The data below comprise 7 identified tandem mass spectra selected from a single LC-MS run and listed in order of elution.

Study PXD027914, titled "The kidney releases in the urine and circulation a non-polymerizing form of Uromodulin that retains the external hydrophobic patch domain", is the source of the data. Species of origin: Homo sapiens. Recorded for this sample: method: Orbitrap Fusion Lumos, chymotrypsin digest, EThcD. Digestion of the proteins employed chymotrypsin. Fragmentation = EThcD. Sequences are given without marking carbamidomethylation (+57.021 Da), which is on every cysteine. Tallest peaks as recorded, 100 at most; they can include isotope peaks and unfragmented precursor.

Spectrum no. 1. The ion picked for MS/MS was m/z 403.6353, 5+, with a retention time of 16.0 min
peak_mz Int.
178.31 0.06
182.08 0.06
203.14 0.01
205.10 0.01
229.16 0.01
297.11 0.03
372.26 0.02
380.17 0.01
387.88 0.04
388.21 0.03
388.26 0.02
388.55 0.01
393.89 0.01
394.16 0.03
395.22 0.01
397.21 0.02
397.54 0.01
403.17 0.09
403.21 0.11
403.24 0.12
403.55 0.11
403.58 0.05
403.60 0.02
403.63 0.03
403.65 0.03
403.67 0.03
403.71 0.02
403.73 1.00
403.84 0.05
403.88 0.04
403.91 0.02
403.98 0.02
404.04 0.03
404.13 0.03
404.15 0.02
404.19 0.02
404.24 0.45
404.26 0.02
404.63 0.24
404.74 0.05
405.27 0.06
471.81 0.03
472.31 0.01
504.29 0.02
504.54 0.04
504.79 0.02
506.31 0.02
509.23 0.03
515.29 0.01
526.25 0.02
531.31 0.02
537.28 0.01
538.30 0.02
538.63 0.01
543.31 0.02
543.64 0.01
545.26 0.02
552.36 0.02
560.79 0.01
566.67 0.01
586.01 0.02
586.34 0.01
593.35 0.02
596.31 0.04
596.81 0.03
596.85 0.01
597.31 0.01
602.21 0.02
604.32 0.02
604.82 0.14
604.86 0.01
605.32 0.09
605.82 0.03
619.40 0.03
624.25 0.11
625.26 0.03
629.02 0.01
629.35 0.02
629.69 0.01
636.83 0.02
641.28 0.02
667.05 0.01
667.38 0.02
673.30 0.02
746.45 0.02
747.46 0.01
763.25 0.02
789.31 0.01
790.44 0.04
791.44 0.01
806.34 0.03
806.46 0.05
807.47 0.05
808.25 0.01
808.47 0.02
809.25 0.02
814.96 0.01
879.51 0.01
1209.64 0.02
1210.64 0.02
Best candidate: LEKKKVAQDQLRDKAPF
How sure: 90%
Alternative assignments: none
Interpreted peaks:
- 504.54: parent^4 isotope
- 471.81: c8^2
- 403.63: parent^5
- 372.26: c6^2
- 504.29: parent^4
- 586.01: z15^3
- 629.35: z16^3 isotope
- 504.79: parent^4 2nd isotope
- 593.35: c10^2
- 543.31: z14^3
- 636.83: z11^2
- 388.26: c3
- 629.69: z16^3 2nd isotope
- 629.02: z16^3
- 566.67: c14^3
- 537.28: z9^2
- 543.64: z14^3 isotope
- 586.34: z15^3 isotope
- 472.31: c8^2 isotope

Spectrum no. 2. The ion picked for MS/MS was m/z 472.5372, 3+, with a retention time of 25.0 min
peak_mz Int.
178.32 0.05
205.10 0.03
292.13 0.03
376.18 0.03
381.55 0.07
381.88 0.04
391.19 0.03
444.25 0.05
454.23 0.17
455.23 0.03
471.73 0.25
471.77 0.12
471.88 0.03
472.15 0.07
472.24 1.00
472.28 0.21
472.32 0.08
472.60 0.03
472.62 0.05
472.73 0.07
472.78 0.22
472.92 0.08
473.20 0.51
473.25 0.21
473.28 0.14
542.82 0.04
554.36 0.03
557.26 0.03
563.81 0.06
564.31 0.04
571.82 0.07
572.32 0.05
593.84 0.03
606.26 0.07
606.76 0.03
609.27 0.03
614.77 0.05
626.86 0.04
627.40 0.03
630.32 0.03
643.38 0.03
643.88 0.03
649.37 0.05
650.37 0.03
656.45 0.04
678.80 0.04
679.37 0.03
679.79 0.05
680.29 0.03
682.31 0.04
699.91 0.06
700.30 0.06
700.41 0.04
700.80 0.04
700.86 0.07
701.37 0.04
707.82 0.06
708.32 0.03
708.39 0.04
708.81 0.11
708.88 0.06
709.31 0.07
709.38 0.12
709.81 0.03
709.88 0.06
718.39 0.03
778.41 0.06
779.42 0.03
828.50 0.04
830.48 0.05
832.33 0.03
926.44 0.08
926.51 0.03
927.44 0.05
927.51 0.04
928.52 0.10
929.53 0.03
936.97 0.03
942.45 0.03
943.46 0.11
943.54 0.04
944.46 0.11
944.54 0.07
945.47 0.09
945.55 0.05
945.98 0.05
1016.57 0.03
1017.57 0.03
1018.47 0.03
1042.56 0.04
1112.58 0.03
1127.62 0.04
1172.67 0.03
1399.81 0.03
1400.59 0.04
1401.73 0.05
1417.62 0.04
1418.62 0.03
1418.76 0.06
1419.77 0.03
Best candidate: RCGSGHCIPADW
How sure: 90%
Alternative assignments: none
Interpreted peaks:
- 606.26: b11^2
- 614.77: c11^2
- 606.76: b11^2 isotope
- 557.26: c10^2
- 391.19: c3
- 205.10: y1
- 832.33: c7

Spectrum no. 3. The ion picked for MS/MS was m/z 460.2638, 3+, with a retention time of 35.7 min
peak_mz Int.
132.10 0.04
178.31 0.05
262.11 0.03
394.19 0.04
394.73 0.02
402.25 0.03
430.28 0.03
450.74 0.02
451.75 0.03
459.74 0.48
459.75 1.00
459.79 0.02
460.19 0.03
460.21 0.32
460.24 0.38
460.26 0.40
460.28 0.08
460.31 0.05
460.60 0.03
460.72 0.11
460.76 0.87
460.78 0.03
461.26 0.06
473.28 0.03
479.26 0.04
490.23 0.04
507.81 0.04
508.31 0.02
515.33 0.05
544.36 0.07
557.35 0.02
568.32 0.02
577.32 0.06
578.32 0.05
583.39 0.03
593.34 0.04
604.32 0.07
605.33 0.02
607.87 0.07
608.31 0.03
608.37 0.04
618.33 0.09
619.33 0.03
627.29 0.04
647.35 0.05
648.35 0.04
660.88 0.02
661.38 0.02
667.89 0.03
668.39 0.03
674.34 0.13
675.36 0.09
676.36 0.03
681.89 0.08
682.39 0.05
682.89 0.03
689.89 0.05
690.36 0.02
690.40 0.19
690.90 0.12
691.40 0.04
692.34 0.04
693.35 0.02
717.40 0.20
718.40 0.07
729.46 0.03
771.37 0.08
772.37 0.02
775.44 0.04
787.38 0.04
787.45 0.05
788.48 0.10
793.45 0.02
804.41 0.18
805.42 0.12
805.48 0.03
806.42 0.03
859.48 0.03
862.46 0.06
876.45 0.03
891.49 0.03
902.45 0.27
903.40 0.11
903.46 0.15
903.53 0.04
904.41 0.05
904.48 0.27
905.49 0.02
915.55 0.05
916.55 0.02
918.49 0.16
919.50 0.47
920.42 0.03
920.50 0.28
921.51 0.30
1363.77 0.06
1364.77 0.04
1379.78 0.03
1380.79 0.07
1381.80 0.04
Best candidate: NLLKPM[Oxidation]GKVVTY
How sure: 90%
Alternative assignments: none
Interpreted peaks:
- 607.87: c11^2
- 915.55: c8
- 689.89: parent^2
- 787.45: c7
- 593.34: z5
- 608.37: c11^2 isotope
- 507.81: c9^2
- 583.39: c5
- 557.35: c10^2
- 568.32: z10^2
- 508.31: c9^2 isotope
- 916.55: c8 isotope

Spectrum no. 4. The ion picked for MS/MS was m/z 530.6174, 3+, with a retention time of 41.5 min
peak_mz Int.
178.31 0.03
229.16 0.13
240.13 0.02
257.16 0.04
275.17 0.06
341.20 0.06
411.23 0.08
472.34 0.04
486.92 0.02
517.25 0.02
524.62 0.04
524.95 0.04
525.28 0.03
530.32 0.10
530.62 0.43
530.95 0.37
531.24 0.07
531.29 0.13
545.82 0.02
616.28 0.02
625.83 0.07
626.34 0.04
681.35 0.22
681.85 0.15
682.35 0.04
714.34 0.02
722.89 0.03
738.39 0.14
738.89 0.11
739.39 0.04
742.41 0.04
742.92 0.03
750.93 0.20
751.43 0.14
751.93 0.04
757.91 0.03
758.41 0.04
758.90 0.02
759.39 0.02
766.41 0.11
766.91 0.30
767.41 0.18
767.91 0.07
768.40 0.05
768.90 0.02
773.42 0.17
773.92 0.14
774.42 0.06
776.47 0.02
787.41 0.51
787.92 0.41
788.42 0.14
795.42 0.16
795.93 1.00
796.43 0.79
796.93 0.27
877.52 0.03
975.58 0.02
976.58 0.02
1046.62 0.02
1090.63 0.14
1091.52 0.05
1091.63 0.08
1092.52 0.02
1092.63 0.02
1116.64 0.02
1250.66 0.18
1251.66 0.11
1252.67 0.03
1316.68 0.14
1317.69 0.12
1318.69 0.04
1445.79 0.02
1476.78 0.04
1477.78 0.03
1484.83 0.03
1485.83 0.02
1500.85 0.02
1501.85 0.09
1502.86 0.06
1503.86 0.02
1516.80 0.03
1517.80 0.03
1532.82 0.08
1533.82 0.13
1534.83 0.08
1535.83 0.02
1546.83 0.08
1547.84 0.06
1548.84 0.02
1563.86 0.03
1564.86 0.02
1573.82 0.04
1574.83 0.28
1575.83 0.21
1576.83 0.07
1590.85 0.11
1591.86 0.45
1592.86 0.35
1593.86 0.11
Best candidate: EKKIYPTVNCQPL
How sure: 99%
Alternative assignments: none
Interpreted peaks:
- 530.62: parent^3
- 530.95: parent^3 isotope
- 681.35: b11^2
- 1250.66: c10
- 795.42: parent^2
- 681.85: b11^2 isotope
- 738.39: c12^2
- 1090.63: c9
- 1316.68: z11
- 531.29: parent^3 2nd isotope
- 229.16: y2
- 1317.69: z11+1
- 1251.66: c10 isotope
- 738.89: c12^2 isotope
- 1091.63: c9 isotope
- 625.83: c10^2
- 341.20: z3
- 275.17: c2
- 1091.52: y9
- 682.35: b11^2 2nd isotope
- 626.34: c10^2 isotope
- 524.62: parent-18^3
- 524.95: parent-18^3 isotope
- 1318.69: z11+1 isotope
- 742.41: b6-17
- 739.39: c12^2 2nd isotope
- 1252.67: c10 2nd isotope
- 877.52: c7
- 525.28: parent-18^3 2nd isotope
- 722.89: z12^2
- 1092.52: y9 isotope
- 976.58: c8
- 714.34: z6
- 240.13: b2-18
- 545.82: c9^2
- 975.58: c8-1
- 517.25: y4
- 616.28: z5+1
- 1445.79: z12+1
- 1092.63: c9 2nd isotope

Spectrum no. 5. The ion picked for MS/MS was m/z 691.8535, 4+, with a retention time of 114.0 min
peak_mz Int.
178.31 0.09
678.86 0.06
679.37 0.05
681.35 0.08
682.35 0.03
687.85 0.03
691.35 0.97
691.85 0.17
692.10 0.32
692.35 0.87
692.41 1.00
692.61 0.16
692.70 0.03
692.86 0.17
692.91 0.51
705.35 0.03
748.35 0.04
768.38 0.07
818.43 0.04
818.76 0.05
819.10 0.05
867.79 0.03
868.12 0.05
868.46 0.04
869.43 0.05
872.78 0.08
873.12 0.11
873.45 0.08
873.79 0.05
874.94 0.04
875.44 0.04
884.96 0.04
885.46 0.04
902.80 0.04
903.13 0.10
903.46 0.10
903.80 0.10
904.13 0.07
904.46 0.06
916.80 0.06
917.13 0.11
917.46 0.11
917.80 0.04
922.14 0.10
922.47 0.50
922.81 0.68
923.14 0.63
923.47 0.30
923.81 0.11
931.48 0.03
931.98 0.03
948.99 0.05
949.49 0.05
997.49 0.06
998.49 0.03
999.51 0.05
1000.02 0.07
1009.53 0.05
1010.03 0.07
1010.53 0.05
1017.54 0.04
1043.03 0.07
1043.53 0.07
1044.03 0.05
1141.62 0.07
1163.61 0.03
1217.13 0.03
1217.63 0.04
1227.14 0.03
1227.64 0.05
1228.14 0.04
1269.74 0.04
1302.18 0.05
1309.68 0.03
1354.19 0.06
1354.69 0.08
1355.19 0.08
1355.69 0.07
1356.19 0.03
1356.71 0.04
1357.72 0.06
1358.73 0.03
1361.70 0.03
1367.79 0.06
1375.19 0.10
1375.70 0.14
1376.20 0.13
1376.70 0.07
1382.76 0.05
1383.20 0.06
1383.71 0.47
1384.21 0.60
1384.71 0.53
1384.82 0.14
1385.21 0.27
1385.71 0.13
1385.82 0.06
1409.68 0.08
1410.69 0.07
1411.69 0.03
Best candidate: GCVHPISTQSPDLEPILRHGIQYF
How sure: 99%
Alternative assignments: none
Interpreted peaks:
- 692.35: parent^4 2nd isotope
- 692.10: parent^4 isotope
- 691.85: parent^4
- 692.61: parent^4 3rd isotope
- 873.12: c23^3 isotope
- 922.14: parent^3
- 872.78: c23^3
- 1409.68: c13
- 873.45: c23^3 2nd isotope
- 681.35: c6
- 1410.69: c13 isotope
- 768.38: c7
- 1000.02: z17^2 isotope
- 1043.53: z18^2 isotope
- 1010.03: c18^2 isotope
- 1043.03: z18^2
- 1357.72: z11+1
- 997.49: c9
- 678.86: z11^2
- 1044.03: z18^2 2nd isotope
- 869.43: c8
- 949.49: z16^2 isotope
- 999.51: z17^2
- 819.10: c22^3 2nd isotope
- 818.76: c22^3 isotope
- 873.79: c23^3 3rd isotope
- 1009.53: c18^2
- 1227.64: c22^2 isotope
- 679.37: z11^2 isotope
- 1010.53: c18^2 2nd isotope
- 948.99: z16^2
- 748.35: z6
- 874.94: c16^2
- 875.44: c16^2 isotope
- 818.43: c22^3
- 885.46: z15^2 isotope
- 884.96: z15^2
- 1017.54: z8
- 1228.14: c22^2 2nd isotope
- 1411.69: c13 2nd isotope
- 1358.73: z11+1 isotope
- 682.35: c6 isotope
- 705.35: c13^2
- 1227.14: c22^2
- 931.48: c17^2
- 998.49: c9 isotope
- 931.98: c17^2 isotope

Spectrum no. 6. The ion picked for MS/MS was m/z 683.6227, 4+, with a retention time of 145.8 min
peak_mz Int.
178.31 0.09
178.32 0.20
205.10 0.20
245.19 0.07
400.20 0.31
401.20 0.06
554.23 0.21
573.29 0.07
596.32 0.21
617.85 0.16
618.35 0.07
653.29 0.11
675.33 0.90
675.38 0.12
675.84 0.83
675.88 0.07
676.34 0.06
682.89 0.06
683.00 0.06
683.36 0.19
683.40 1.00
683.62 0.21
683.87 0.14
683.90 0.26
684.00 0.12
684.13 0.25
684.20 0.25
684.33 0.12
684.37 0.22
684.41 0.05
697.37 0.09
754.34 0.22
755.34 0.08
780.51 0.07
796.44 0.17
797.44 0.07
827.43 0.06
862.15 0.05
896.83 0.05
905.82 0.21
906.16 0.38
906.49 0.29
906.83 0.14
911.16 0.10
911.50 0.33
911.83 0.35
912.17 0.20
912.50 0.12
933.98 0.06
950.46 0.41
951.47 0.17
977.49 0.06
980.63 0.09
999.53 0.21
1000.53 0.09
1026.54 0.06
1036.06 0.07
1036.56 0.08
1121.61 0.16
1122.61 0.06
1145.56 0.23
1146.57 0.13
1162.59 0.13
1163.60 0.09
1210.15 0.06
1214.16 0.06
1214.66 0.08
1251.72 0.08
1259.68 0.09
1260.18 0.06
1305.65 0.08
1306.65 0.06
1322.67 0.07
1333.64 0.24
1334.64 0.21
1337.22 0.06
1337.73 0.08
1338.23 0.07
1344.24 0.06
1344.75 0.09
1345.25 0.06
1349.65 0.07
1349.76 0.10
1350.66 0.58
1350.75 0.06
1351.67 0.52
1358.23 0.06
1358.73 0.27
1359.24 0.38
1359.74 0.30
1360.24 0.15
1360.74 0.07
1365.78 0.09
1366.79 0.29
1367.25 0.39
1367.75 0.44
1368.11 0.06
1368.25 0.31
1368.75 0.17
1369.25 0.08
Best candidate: TPVVLPRSLDFTELDVAAEKIDRF
How sure: 99%
Alternative assignments: none
Interpreted peaks:
- 683.62: parent^4
- 911.16: parent^3
- 980.63: c9
- 1214.66: c22^2 isotope
- 1036.56: c19^2 isotope
- 780.51: c7
- 1036.06: c19^2
- 827.43: y14^2
- 1214.16: c22^2

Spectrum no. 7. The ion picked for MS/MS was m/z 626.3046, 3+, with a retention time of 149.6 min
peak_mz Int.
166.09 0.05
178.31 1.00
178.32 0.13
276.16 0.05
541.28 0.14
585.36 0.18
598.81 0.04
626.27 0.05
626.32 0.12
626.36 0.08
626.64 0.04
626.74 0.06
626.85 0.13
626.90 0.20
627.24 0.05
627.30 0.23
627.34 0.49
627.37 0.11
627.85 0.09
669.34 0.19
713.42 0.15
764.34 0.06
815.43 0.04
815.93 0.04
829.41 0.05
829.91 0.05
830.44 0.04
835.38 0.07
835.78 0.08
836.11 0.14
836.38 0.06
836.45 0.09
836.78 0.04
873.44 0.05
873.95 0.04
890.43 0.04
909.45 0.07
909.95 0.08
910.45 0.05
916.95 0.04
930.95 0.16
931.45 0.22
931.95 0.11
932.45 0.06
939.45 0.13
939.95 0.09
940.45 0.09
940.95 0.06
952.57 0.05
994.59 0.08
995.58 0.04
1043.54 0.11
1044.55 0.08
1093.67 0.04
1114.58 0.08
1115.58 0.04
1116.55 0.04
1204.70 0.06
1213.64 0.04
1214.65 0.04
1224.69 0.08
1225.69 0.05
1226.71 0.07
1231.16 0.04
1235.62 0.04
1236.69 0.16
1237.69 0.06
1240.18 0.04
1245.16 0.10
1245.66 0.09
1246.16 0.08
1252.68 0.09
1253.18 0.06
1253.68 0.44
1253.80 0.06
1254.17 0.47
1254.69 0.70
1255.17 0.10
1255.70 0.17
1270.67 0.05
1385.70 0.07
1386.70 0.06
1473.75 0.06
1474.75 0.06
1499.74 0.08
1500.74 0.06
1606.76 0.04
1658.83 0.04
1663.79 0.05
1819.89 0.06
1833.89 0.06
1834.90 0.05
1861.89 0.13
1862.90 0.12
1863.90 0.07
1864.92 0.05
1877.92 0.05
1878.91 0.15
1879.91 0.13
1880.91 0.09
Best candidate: TPGSDVAGVIEAVGDNASAF
How sure: 85%
Alternative assignments: none
Interpreted peaks:
- 1043.54: c11
- 1044.55: c11 isotope
- 1499.74: c16
- 1114.58: c12
- 1385.70: c15
- 835.38: z9
- 1500.74: c16 isotope
- 1386.70: c15 isotope
- 836.38: z9+1
- 764.34: z8
- 166.09: y1
- 1270.67: c14
- 1663.79: z18+1
- 1214.65: c13 isotope
- 1606.76: z17+1
- 1213.64: c13
- 1115.58: c12 isotope